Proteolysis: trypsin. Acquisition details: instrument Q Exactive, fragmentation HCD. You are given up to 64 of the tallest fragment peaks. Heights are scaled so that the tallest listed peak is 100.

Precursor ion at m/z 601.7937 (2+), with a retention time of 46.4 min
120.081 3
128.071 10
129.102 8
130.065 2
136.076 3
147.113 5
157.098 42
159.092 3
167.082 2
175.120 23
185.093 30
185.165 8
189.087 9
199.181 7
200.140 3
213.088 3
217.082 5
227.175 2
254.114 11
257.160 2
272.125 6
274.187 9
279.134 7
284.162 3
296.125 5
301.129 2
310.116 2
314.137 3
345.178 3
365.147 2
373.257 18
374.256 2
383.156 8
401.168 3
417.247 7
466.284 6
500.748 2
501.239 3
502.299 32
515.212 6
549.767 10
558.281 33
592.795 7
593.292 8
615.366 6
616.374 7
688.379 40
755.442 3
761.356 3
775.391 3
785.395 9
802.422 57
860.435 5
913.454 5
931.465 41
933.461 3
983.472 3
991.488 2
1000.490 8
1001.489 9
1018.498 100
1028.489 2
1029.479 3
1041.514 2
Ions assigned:
175.120	y1 +R
274.187	y2 +V
373.257	y3 +V
502.299	y4 +E
688.379	y5 +W
802.422	y6 +N
931.465	y7 +E
1018.498	y8 +S
558.281	y9^2 +P
185.093	b2 +SP
272.125	b3 +S
401.168	b4 +E
515.212	b5 +N
257.160	y2-NH3
785.395	y6-NH3
913.454	y7-H2O
1000.490	y8-H2O
500.748	y8-H2O^2
501.239	y8-NH3^2
549.767	y9-NH3^2
167.082	b2-H2O
254.114	b3-H2O
383.156	b4-H2O
157.098	a2
592.795	p-H2O^2
189.087	int(SE-CO)
217.082	int(SE)
296.125	int(PSE-H2O)
301.129	int(NW)
314.137	int(PSE)
159.092	W immonium
593.292	p-H2O^2+i
1001.489	y8-H2O+i
Assignment: SPSENWEVVR (0.99)
Calculated mass: 1201.5728 Da
Matched intensity: 81%
Bond coverage: 9 of 9
Observed mass: 1201.573 Da
Order not shown by the fragments: none